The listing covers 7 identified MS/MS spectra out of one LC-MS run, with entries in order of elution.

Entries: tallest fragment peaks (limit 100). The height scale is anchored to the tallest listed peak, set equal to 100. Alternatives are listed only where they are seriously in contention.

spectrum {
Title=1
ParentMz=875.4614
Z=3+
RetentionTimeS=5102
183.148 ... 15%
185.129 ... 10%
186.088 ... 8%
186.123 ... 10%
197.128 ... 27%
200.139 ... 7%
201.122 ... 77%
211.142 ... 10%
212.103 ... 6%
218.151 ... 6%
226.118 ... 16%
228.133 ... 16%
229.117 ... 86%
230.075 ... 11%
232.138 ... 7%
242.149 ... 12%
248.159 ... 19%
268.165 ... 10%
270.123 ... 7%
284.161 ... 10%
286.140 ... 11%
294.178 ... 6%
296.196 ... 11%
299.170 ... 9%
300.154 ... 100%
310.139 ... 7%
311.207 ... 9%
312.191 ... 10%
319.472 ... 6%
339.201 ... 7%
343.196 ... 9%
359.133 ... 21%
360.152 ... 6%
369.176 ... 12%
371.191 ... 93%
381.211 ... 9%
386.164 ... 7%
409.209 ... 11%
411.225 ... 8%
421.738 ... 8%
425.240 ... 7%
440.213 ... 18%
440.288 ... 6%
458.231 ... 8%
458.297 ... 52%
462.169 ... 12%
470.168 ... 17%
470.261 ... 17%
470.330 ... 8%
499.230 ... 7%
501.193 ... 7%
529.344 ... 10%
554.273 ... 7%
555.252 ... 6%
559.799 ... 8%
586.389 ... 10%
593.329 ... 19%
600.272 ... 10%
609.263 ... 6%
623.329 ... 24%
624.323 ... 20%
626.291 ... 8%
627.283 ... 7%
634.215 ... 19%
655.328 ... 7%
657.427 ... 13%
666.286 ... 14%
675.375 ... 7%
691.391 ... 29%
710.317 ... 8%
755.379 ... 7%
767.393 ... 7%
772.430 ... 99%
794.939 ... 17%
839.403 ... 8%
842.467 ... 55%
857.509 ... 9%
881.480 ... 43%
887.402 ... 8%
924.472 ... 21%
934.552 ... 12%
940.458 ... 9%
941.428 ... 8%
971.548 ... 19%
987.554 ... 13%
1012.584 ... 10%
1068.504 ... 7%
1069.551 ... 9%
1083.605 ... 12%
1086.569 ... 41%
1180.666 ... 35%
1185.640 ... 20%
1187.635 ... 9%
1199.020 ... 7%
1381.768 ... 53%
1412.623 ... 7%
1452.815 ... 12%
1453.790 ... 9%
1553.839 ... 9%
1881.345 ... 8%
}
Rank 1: DLAAVQWGDLTAPVVN(deam)NAEAKPITK via the M+2 peak, good, 85%; else none of these, speculative, 15%
Modifications: deamidation on N16; Precursor neutral mass: 2623.362 Da (M+2 peak)
Ion assignments: 300.154 b3+, 371.191 b4+, 229.117 b2+, 201.122 a2+, 1381.768 y13+, 458.297 y4+, 1086.569 y10+, 691.391 y13++, 197.128 internal-PV, 359.133 internal-WGD, 1185.640 y11+, 248.159 y2+, 971.548 y9+, 593.329 y11++, 470.261 b5+, 228.133 internal-VQ, 183.148 internal-PI-CO, 657.427 y6+, 1452.815 y14+, 242.149 internal-AAV, 296.196 internal-PVV, 230.075 internal-N(deam)N, 286.140 internal-GDL, 211.142 internal-PI, 268.165 internal-APV, 185.129 internal-LA, 312.191 internal-PIT, 586.389 y5+, 857.509 y8+, 343.196 a4+, 1553.839 y15+, 299.170 internal-AVQ, 186.088 internal-NA, 411.225 internal-PVVN(deam), 200.139 internal-AK, 386.164 internal-NAEA, 294.178 internal-PIT-H2O, 440.288 y4-H2O+

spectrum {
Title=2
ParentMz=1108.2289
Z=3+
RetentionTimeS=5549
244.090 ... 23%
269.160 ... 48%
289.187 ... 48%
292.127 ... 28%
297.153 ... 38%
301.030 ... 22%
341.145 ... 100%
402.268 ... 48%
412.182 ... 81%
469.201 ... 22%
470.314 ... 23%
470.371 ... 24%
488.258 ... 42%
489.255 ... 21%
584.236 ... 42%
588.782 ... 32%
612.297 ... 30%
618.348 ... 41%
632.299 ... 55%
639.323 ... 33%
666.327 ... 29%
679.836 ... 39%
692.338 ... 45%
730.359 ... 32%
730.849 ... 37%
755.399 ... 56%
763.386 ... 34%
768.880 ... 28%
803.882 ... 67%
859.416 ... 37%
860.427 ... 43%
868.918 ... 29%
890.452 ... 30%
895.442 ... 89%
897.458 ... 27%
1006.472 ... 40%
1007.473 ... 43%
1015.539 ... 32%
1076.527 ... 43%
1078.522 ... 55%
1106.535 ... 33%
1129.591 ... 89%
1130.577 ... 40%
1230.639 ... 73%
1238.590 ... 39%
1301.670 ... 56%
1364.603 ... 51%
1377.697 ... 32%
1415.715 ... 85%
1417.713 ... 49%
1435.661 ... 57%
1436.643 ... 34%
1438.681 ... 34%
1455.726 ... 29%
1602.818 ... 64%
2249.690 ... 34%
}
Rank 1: APGADGADVTIHGTITELSVNATGGFLHTDLAAK via the M+2 peak, good, 90%
Modifications: none; Precursor neutral mass: 3321.665 Da (M+2 peak)
Ion assignments: 341.145 internal-PGAD, 1129.591 y11+, 1415.715 y14+, 412.182 b5+, 1230.639 y12+, 803.882 b17++, 755.399 y7+, 1301.670 y13+, 632.299 b14++, 1417.713 y28-H2O++, 289.187 y3+, 269.160 a4+, 402.268 y4+, 860.427 b18++, 618.348 y6+, 679.836 b15-H2O++, 297.153 b4+, 1015.539 y9+, 730.359 b16-H2O++, 244.090 internal-GAD, 469.201 b6+

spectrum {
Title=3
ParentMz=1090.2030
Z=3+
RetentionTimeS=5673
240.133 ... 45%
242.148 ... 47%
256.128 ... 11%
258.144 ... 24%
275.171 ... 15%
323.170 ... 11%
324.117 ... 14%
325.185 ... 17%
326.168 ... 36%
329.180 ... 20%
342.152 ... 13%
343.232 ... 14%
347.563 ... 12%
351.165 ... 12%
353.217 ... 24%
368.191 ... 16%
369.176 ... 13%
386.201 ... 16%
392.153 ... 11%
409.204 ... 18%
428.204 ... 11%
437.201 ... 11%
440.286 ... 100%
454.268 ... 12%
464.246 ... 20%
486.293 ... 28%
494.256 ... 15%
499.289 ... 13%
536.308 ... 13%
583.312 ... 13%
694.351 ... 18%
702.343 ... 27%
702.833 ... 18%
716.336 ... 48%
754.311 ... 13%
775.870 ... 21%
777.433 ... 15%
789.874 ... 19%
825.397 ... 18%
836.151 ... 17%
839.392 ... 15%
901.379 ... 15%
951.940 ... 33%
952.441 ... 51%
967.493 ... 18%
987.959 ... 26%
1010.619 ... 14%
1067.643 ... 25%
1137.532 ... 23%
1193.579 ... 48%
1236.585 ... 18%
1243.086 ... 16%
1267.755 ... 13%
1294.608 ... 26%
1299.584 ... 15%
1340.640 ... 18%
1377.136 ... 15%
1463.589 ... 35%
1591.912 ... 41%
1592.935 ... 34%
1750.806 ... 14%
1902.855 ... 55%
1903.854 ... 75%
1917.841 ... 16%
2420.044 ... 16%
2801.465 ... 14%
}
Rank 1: GSLQLGVQPDLSVAPGTC(cam)FFPEHFNEPPVK via the M+1 peak, good, 85%; else none of these, speculative, 15%
Modifications: carbamidomethylation on C18; Precursor neutral mass: 3267.587 Da (M+1 peak)
Ion assignments: 440.286 y4+, 1903.854 y16+ isotope, 1902.855 y16+, 952.441 y16++ isotope, 1193.579 y10+, 240.133 b3-H2O+, 326.168 internal-PDL, 951.940 y16++, 258.144 b3+, 329.180 internal-SLQ, 967.493 y8+, 1340.640 y11+, 325.185 internal-VQP, 1243.086 y22++, 368.191 b4-H2O+, 386.201 b4+, 343.232 y3+, 754.311 internal-PEHFNE, 499.289 b5+, 369.176 b4-NH3+, 256.128 internal-PGT

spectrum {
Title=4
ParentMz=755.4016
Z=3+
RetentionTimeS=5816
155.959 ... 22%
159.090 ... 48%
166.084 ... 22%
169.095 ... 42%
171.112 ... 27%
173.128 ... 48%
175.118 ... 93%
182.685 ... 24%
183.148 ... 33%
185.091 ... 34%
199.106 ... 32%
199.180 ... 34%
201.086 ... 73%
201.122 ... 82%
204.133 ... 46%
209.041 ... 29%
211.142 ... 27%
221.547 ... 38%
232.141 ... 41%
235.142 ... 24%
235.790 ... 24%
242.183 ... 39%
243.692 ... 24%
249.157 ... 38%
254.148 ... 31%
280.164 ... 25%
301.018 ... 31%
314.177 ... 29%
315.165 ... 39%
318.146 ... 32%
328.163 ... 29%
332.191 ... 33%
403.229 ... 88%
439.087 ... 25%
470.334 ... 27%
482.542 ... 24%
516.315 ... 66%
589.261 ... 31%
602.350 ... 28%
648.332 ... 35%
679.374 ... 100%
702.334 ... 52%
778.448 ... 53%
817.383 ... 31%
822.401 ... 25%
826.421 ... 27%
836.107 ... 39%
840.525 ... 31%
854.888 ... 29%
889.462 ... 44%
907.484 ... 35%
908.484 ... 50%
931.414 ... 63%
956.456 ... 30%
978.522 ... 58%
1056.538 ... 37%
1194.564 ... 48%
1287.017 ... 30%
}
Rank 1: LKPGYAEALNDLAEVYLAQGK via the M+1 peak, firm, 98%
Modifications: none; Precursor neutral mass: 2263.183 Da (M+1 peak)
Ion assignments: 679.374 y6+, 403.229 y4+, 516.315 y5+, 978.522 y9+, 778.448 y7+, 908.484 y8+ isotope, 204.133 y2+, 315.165 y3-NH3+, 242.183 b2+, 907.484 y8+, 332.191 y3+, 318.146 internal-PGY, 589.261 internal-PGYAEA, 280.164 b5++

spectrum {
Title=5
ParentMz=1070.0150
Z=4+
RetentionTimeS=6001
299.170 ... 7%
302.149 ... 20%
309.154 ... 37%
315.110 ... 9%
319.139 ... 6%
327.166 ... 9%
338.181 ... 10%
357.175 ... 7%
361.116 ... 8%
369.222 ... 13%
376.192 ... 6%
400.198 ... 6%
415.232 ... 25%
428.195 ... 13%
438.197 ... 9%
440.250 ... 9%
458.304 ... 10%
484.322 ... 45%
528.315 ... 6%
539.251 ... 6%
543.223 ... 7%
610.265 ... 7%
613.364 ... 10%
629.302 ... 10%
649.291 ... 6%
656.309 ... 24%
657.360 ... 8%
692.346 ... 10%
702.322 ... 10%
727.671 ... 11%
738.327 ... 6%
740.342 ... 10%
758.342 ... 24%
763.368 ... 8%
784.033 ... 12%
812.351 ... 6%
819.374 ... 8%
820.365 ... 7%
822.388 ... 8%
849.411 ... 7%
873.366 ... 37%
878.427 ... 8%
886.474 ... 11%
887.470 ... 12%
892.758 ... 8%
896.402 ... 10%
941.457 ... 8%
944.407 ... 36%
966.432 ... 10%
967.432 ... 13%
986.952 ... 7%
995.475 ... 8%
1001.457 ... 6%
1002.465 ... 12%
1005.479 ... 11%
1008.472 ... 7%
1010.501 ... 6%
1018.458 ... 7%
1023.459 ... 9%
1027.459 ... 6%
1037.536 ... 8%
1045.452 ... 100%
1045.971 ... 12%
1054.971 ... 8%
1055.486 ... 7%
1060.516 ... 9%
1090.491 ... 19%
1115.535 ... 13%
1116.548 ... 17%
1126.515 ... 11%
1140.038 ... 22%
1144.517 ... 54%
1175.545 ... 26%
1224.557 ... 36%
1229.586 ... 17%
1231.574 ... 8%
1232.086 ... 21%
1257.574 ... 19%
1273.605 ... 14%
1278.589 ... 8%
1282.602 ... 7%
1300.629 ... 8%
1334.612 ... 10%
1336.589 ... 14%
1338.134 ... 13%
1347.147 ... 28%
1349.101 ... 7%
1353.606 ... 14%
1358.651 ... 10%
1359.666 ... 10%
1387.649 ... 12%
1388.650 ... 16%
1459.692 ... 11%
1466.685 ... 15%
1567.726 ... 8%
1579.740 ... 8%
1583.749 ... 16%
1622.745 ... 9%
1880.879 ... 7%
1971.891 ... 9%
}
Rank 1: AC(cam)ELAASHNQHLFDTLYHAVALTEPGATLVTADEQYYR via the M+1 peak, firm, 99%
Modifications: carbamidomethylation on C2; Precursor neutral mass: 4276.031 Da (M+1 peak)
Ion assignments: 1045.452 y8+, 1144.517 y9+, 873.366 y6+, 944.407 y7+, 1347.147 b24++, 1175.545 b21++, 758.342 y5+, 1140.038 b20++, 1232.086 b22++, 1090.491 b19++, 1583.749 y14+, 1273.605 b23-H2O++, 1338.134 b24-H2O++, 784.033 b21+++, 1045.971 b18-H2O++, 1459.692 b27++, 1126.515 y9-H2O+, 629.302 y4+, 740.342 b13++, 1359.666 y11+ isotope, 1358.651 y11+, 338.181 y2+, 896.402 b16-NH3++, 327.166 internal-PGAT, 440.250 internal-PGATL, 1971.891 b17+, 1054.971 b18++, 361.116 b3+, 1282.602 b23++, 610.265 b11++

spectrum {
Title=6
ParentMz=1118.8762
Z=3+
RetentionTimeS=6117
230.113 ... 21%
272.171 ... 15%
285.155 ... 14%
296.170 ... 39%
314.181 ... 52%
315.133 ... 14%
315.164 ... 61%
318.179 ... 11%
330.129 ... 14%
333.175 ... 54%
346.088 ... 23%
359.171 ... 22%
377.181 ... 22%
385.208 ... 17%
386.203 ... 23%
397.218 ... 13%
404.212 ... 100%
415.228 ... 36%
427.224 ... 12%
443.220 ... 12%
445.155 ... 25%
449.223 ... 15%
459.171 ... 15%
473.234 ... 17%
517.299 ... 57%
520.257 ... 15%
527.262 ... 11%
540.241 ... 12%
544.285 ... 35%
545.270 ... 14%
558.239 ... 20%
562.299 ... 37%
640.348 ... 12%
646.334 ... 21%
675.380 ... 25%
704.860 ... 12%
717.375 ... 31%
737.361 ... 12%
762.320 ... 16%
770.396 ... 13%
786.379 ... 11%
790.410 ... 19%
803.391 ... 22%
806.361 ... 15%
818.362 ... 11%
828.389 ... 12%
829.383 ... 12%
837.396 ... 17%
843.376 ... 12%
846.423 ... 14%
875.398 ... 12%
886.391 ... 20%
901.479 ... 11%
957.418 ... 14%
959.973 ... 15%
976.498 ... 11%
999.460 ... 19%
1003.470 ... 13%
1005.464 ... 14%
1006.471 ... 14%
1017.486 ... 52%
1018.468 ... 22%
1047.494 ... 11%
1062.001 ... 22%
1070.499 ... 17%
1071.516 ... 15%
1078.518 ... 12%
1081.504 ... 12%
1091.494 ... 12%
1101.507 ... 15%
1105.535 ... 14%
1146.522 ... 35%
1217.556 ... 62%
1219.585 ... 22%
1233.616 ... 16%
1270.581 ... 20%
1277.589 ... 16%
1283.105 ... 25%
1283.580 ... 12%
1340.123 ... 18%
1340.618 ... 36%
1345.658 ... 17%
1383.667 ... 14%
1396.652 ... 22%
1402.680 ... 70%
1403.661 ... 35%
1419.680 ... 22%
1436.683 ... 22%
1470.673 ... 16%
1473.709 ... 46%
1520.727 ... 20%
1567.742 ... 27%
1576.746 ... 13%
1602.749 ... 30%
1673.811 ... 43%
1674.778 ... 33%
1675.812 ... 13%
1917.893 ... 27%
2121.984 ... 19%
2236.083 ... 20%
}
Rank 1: GKQTFIDDDVLGFMLAEAGKAEGNEAEIAEGK via the M+1 peak, firm, 99%
Modifications: none; Precursor neutral mass: 3353.607 Da (M+1 peak)
Ion assignments: 404.212 y4+, 1402.680 y14+, 1217.556 y12+, 315.164 y3-H2O+, 517.299 y5+, 333.175 y3+, 1017.486 y10+, 314.181 b3+, 1473.709 y15+, 1673.811 y17+, 296.170 b3-H2O+, 562.299 b5+, 415.228 b4+, 1340.618 y26++ isotope, 1146.522 y11+, 544.285 b5-H2O+, 717.375 y7+, 1602.749 y16+, 1567.742 b14+, 1917.893 y19+, 675.380 b6+, 445.155 internal-DDDV, 346.088 internal-DDD, 386.203 y4-H2O+, 377.181 internal-QTF, 359.171 internal-QTF-H2O, 1436.683 b13+, 1419.680 b13-NH3+, 1396.652 y27++, 230.113 internal-QT, 646.334 y6+, 1520.727 y29++, 790.410 b7+, 2121.984 y21+, 999.460 y10-H2O+, 1340.123 y26++, 385.208 internal-DVLG, 837.396 y17++, 1345.658 y13+, 459.171 internal-IDDD, 1101.507 b10-H2O+, 449.223 internal-LGFM, 330.129 internal-DDV, 545.270 b5-NH3+, 846.423 y8+, 397.218 b4-H2O+, 829.383 y8-NH3+, 828.389 y17-H2O++, 737.361 y15++, 318.179 internal-LGF

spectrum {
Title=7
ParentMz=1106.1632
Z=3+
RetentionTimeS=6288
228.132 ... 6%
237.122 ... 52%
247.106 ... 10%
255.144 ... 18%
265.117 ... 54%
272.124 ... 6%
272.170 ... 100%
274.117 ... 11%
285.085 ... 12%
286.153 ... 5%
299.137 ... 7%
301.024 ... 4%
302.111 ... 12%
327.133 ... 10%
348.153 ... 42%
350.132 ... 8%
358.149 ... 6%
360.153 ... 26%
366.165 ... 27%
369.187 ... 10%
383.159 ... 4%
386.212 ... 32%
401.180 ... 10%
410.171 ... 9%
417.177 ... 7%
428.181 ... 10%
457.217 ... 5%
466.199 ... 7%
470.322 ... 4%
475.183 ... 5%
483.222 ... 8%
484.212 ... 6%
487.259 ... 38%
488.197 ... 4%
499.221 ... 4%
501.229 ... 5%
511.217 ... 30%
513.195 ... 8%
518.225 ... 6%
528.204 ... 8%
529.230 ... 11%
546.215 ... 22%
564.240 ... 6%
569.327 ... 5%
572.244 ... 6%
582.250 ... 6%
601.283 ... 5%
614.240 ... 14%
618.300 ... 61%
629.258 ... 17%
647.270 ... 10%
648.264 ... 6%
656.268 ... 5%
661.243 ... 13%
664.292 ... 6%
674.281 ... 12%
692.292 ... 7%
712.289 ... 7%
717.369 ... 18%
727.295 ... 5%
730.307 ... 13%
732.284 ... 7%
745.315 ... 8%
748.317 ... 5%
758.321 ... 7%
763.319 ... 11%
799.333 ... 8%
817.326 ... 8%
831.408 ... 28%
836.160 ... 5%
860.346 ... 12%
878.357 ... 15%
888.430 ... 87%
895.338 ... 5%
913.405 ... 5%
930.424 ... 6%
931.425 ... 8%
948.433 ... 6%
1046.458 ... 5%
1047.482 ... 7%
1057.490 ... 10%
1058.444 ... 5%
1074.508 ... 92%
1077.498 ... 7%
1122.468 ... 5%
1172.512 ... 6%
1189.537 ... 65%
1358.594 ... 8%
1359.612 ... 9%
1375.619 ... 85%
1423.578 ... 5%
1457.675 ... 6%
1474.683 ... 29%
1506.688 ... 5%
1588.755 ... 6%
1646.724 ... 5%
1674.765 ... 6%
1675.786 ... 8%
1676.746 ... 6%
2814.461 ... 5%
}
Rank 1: TYTYYADP(ox)FNGETTSLVWDWGNVMTNPR via the M+2 peak, firm, 99%
Modifications: oxidation on P8; Precursor neutral mass: 3315.468 Da (M+2 peak)
Ion assignments: 272.170 y2+, 1074.508 y9+, 888.430 y8+, 1375.619 y11+, 1189.537 y10+, 618.300 y5+, 265.117 b2+, 237.122 a2+, 348.153 b3-H2O+, 487.259 y4+, 386.212 y3+, 511.217 b4-H2O+, 1474.683 y12+, 831.408 y7+, 366.165 b3+, 717.369 y6+, 255.144 y2-NH3+, 878.357 b7+, 302.111 internal-WD, 860.346 b7-H2O+, 674.281 b5-H2O+, 274.117 internal-WD-CO, 529.230 b4+, 763.319 b6+, 401.180 internal-VWD, 327.133 internal-YY, 428.181 internal-YTY, 369.187 y3-NH3+, 1057.490 y9-NH3+, 247.106 b2-H2O+, 410.171 internal-YTY-H2O, 1358.594 y11-NH3+, 350.132 internal-YAD, 513.195 internal-YYAD, 745.315 b6-H2O+, 299.137 internal-YY-CO, 692.292 b5+, 664.292 a5+, 358.149 internal-WGN, 1172.512 y10-NH3+, 501.229 a4+, 286.153 internal-VW, 457.217 internal-WGNV

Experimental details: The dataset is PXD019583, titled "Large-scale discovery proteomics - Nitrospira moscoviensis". The sample was prepared from Nitrospira moscoviensis. Proteins were cut into peptides with trypsin. Data were collected on Q Exactive.